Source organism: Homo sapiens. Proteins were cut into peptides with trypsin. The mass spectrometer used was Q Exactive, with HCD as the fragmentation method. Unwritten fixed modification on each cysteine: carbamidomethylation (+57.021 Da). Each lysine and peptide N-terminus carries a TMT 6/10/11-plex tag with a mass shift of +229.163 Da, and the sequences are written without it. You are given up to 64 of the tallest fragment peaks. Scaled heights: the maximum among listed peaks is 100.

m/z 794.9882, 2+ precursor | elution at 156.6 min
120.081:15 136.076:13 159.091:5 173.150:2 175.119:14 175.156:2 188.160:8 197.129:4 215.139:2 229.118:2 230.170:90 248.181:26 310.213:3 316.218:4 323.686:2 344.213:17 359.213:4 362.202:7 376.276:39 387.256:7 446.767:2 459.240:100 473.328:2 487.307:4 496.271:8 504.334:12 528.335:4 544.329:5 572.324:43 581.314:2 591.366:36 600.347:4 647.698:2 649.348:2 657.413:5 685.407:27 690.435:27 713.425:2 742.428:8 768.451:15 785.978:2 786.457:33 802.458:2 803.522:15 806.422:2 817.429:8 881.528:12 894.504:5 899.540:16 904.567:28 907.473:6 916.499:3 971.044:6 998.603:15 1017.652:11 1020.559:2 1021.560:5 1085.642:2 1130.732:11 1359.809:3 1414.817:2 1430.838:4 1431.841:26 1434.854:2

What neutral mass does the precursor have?
1587.962 Da [(m/z − 1.00728) × 2].

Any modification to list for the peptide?
No, none to report.

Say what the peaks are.
376.276: y1, 504.334: y2, 591.366: y3, 690.435: y4, 803.522: y5, 904.567: y6, 1017.652: y7, 1130.732: y8, 344.213: b1, 459.240: b2, 572.324: b3, 685.407: b4, 786.457: b5, 899.540: b6, 998.603: b7, 1085.642: b8, 487.307: y2-NH3, 768.451: b5-H2O, 881.528: b6-H2O, 316.218: a1, 544.329: a3, 657.413: a4, 785.978: p-H2O^2, 197.129: int(IT-H2O), 215.139: int(IT), 229.118: int(DI), 230.170: intact tag

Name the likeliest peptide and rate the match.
{"NDIITIVSQK": 0.99}

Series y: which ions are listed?
y1, y2, y3, y4, y5, y6, y7 and y8.

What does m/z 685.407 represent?
Peak m/z 685.407 -> b4: the first 4 residues (NDII), charge 1+.

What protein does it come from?
Small G protein signaling modulator 3 (SGSM3, Q96HU1), residues 504 to 513.

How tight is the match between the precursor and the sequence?
m/z (calc) = 794.9874; error = +1.1 ppm.